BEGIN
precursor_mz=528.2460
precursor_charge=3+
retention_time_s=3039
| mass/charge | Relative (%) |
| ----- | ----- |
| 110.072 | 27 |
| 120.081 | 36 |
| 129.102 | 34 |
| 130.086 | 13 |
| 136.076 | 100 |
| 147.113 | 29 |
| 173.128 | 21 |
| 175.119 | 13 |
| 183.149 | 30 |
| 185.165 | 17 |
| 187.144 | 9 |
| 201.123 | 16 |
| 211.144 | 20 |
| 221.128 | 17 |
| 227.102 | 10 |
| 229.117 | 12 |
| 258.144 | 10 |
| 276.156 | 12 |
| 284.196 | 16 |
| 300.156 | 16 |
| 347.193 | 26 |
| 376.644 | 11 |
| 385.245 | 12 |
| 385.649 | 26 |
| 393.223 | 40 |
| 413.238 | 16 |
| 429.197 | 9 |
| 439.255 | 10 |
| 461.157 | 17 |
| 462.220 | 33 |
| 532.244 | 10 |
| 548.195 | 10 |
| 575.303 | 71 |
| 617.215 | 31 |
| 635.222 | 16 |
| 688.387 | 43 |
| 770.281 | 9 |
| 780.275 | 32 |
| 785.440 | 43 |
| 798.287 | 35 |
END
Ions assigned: 136.076 Imm-Y, 575.303 y5+, 688.387 y6+, 785.440 y7+, 393.223 y7++, 798.287 b6+, 129.102 y1-H2O+, 462.220 y4+, 780.275 b6-H2O+, 617.215 b5-H2O+, 183.149 internal PL-CO, 147.113 y1+, 110.072 Imm-H, 347.193 y3+, 211.144 internal PL, 461.157 b3+, 300.156 internal LDA, 413.238 internal LLDA, 201.123 internal LD-CO, 635.222 b5+, 130.086 y1-NH3+, 229.117 internal LD, 276.156 y2+, 548.195 b4+, 439.255 internal PLLD, 258.144 y2-H2O+, 429.197 internal LDAE
Call: C[+57.0215]YHSSYPLLDAEK
Chance of being right: 99%
Chemical formula: C70H103N17O23S | Intensity explained: 79% | Cleavages seen: 10 of 12 | Protein's organism: Giardia intestinalis | Observed mass: 1581.716 Da | Order taken from the database: C1-H3

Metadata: Source species: Giardia lamblia ATCC 50803. Proteolytic enzyme: trypsin. Tandem mass spectra were obtained on Q Exactive Plus by means of HCD fragmentation.